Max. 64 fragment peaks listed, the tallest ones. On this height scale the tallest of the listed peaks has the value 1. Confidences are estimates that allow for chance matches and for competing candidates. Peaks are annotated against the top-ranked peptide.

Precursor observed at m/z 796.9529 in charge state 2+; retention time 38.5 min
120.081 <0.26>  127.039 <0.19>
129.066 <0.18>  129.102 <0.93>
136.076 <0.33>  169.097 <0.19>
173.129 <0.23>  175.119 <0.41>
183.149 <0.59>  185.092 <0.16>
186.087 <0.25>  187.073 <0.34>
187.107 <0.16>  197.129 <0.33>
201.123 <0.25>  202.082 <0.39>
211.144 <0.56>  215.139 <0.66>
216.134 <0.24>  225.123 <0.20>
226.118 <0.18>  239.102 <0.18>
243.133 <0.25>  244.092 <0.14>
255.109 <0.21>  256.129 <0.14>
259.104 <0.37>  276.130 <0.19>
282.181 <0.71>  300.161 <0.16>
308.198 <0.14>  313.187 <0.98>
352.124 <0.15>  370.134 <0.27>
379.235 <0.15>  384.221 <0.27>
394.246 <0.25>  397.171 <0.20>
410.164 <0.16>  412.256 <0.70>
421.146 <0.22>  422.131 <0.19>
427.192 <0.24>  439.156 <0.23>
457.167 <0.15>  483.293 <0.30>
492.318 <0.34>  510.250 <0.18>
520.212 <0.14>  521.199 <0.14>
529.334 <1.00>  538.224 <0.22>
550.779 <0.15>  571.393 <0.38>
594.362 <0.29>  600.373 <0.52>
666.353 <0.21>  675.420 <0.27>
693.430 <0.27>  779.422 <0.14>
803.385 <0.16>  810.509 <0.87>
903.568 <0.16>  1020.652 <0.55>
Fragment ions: 202.082: b2 | 256.129: internal APS | 259.104: b3 | 282.181: internal PIA | 308.198: internal PIP | 313.187: internal PSK | 370.134: b4-NH3 | 379.235: internal PIAP | 412.256: internal PSKV | 457.167: b5-NH3 | 492.318: internal PIPIA | 529.334: y5 | 594.362: internal PIAPSK | 600.373: y6 | 810.509: y8 | 1020.652: y10
Proposed peptides:
1. SNGQSVPIPIAPSKVV (fairly confident)
Calculated mass: 1591.8934 Da; Precursor error: -1.3 ppm; Intensity explained: 38%; Protein: Ribosomal protein L24 (AA0117_g412, A0A177DU06); Termini: one end was not made by the enzyme; Stretches of unproven order: S1-N2, Q4-V6, P7-I8, P9-I10, P12-V16

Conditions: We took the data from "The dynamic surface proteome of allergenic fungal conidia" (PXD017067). Proteolysis was carried out with trypsin. Instrument: Q Exactive.